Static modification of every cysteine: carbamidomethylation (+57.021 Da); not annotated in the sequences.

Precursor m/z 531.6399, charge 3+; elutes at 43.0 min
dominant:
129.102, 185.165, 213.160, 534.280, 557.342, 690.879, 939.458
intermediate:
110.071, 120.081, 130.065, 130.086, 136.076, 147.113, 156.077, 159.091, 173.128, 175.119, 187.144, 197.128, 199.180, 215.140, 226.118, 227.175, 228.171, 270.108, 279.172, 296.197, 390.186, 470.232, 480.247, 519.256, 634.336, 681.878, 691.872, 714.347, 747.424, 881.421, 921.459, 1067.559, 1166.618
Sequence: not identified
Observed mass: 1591.898 Da

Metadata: Digest: trypsin. MS instrument: Q Exactive HF.